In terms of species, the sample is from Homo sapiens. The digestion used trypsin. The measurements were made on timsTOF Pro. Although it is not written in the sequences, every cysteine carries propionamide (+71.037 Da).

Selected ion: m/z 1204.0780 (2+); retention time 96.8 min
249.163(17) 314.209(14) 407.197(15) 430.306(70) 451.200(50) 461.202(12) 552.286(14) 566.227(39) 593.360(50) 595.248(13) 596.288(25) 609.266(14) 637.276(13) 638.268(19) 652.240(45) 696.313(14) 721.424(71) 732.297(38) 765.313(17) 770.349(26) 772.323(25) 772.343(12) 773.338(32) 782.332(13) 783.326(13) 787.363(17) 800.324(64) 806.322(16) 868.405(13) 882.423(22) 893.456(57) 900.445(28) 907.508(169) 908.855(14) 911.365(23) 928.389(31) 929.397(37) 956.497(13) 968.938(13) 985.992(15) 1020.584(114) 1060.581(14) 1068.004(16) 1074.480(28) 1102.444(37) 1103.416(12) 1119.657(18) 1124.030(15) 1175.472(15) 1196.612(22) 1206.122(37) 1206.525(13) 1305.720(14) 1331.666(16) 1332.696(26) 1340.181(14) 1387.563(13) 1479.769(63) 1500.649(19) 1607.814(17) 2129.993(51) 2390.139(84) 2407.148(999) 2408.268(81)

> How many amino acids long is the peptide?
19 residues long.

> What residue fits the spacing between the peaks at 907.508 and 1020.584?
The spacing comes out at 113.076. That corresponds to leucine or isoleucine (L/I), residue mass 113.084.

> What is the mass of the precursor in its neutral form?
It is 2406.141 Da, since (m/z − 1.00728) × 2 gives that value.

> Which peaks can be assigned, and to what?
a2+ 249.16, y4+ 430.31, b3+ 451.20, b4+ 566.23, y5+ 593.36, a5+ 609.27, b5+ 637.28, y6+ 721.42, b6-H2O+ 782.33, b6+ 800.32, y7+ 907.51, b7-NH3+ 911.37, b7+ 928.39, y8+ 1020.58, b8+ 1102.44, y9+ 1119.66, y11+ 1305.72, b11+ 1387.56, y12+ 1479.77, b12+ 1500.65, y13+ 1607.81, p+ 2407.15

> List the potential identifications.
* YLCDAYQCADVIWQYGLLK: confident

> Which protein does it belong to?
Glutathione S-transferase LANCL1 (LANCL1, O43813), residues 298 to 316.

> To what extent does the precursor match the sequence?
The expected m/z is 1204.0767, making the error +1.1 ppm.

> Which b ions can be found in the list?
b3, b4, b5, b6, b7, b8, b11 and b12.

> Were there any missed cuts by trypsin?
No, none.